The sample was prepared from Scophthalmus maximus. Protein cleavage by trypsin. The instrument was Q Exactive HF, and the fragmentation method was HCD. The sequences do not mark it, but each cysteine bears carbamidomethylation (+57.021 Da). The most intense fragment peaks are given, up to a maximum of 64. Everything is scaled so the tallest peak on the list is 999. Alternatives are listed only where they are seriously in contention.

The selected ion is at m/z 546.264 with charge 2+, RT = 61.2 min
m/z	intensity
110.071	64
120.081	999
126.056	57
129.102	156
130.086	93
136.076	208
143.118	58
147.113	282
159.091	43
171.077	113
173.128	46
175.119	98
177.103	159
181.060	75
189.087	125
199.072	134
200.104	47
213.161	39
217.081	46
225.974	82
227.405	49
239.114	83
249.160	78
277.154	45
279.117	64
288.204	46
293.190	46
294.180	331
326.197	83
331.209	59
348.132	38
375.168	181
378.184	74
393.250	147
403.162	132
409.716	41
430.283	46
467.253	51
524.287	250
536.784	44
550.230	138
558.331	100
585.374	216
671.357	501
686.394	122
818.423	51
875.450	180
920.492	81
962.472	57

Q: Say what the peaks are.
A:
y_1 +K 147.113
y_2 +F 294.180
y_3 +V 393.250
y_4 +M 524.287
y_5 +F 671.357
y_6 +F 818.423
y_6^2+ 409.716
y_7 +G 875.450
y_8 +S 962.472
b_2 +ES 217.081
y_1-H2O 129.102
y_1-NH3 130.086
y_2-NH3 277.154
b_2-H2O 199.072
b_4-H2O 403.162
b_5-H2O 550.230
a_2 189.087
int. FM 279.117
int. FMV 378.184
imm(F) 120.081

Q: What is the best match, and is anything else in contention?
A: ESGFFMVFK (0.99)

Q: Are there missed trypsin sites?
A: Count: 0.

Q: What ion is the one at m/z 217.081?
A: m/z: 217.081 | Ion: b_2 | Description: the first 2 residues (ES), charge 1+